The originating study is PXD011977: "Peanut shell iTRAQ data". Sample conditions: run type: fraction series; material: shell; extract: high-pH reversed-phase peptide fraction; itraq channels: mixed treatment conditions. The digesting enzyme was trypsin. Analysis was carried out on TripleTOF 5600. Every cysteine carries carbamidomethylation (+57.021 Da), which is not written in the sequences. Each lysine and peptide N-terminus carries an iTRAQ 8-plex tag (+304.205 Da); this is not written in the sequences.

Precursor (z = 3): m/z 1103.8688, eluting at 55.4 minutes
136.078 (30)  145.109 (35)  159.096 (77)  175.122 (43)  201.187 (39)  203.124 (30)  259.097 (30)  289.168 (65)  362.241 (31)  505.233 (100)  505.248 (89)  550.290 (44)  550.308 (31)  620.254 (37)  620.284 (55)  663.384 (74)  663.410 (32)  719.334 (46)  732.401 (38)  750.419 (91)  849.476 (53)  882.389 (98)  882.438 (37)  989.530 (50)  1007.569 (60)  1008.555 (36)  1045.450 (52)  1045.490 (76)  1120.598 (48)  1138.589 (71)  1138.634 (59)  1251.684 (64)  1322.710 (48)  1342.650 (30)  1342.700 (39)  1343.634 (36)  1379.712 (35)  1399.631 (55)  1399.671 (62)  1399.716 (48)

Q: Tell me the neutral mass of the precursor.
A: 3308.585 Da [(m/z − 1.00728) × 3].

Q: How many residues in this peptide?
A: Number of residues: 29.

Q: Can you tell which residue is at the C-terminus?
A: It is arginine (R).

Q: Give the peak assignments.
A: 136.078 immonium Y, 175.122 y1, 362.241 b1, 505.233 y5, 550.290 b3, 620.254 y6, 663.384 b4, 719.334 y7, 732.401 b5-H2O, 750.419 b5, 849.476 b6, 882.389 y8, 989.530 b8-H2O, 1007.569 b8, 1045.450 y9, 1120.598 b9-H2O, 1138.589 b9, 1251.684 b10, 1322.710 b11, 1342.650 y12, 1379.712 b12, 1399.631 y13

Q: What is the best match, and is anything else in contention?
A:
1) GMGLSVGTMIAGWDETGPSLYYVDSEGGR	high, 99%

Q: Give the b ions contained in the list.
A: b1, b3, b4, b5, b6, b8, b9, b10, b11 and b12.

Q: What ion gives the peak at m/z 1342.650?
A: For m/z 1342.650, the assignment is y12: the last 12 residues (PSLYYVDSEGGR), charge 1+.

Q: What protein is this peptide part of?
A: proteasome endopeptidase complex (Ahy_A08g041240, A0A445C227), residues 969 to 997; number of other genes with the same peptide: 1.

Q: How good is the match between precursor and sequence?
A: The theoretical m/z is 1103.8618, which gives an error of +6.3 ppm.